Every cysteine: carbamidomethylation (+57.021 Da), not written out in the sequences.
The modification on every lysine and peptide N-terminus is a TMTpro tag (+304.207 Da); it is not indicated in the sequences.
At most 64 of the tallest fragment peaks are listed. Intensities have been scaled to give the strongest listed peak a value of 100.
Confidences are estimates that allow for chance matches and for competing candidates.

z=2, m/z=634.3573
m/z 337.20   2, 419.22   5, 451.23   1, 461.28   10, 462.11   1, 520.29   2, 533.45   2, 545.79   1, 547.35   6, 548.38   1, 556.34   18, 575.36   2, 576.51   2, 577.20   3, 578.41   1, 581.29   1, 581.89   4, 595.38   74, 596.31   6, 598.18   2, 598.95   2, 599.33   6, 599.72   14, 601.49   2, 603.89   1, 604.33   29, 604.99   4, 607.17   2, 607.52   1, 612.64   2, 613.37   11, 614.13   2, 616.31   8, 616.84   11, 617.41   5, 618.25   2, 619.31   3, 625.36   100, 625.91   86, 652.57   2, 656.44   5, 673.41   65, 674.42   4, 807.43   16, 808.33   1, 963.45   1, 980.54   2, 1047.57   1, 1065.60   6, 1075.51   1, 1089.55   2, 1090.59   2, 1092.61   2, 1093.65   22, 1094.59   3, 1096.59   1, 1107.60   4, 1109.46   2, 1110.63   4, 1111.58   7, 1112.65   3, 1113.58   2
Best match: RPDGSYIR
Estimated confidence: 99%
Other candidates: none close
Modifications: only the fixed ones; Explained intensity: 54%; Observed mass: 1266.700 Da; Order not shown by the fragments: P2-D3, G4-Y6
Annotated peaks: 461.28 b1, 462.11 b1 13C, 547.35 b7^2, 595.38 y5, 596.31 y5 13C, 625.36 p-18^2, 656.44 b3-17, 673.41 b3, 674.42 b3 13C, 807.43 y7, 808.33 y7 13C, 980.54 b6, 1065.60 a7, 1093.65 b7, 1094.59 b7 13C

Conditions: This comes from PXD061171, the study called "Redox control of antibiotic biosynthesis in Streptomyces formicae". The sample was taken from Streptomyces formicae. Digestion enzyme: trypsin. The measurements used Orbitrap Eclipse as the mass spectrometer and CID for fragmentation. Fragment tolerance: 0.5 m/z.